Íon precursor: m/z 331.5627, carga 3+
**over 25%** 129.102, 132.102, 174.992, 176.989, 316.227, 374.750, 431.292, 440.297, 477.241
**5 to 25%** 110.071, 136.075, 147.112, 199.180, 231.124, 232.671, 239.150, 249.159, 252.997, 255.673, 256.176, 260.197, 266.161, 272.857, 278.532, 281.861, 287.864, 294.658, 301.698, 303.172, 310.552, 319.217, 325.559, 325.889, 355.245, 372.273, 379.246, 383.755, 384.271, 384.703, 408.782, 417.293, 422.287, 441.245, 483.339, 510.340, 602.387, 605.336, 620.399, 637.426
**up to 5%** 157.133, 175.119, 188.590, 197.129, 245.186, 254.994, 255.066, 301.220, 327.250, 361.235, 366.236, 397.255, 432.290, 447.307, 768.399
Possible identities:
* VRVKHKLL: 99%
Chemical formula: C46H85N15O9 | Theoretical neutral mass: 991.6655 Da | Explained intensity: 38% | Species: Homo sapiens | Measured neutral mass: 991.666 Da | Order taken from the database: none
Peak labels:
* 110.071 = imm. H
* 132.102 = y1
* 239.150 = b2-NH3
* 245.186 = y2
* 255.673 = y4++
* 256.176 = b2
* 301.698 = b5-H2O++
* 325.559 = precursor-H2O+++
* 325.889 = precursor-NH3+++
* 327.250 = a3
* 355.245 = b3
* 366.236 = b6-NH3++
* 374.750 = b6++
* 379.246 = HKL internal
* 384.271 = RVK internal
* 422.287 = b7-H2O++
* 431.292 = b7++
* 447.307 = y7++
* 483.339 = b4
* 510.340 = y4
* 602.387 = b5-H2O
* 620.399 = b5

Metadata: organism=Homo sapiens. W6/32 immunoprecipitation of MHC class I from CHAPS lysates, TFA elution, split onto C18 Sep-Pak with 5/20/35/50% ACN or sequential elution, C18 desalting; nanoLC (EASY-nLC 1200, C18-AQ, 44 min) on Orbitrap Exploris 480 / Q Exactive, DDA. Sample conditions: strain: LP-1; material: cell line MHC class I immunopeptides; extract: 50% acetonitrile C18 elution. Which protease was used? None; the peptides were measured undigested. Fragmentation = HCD.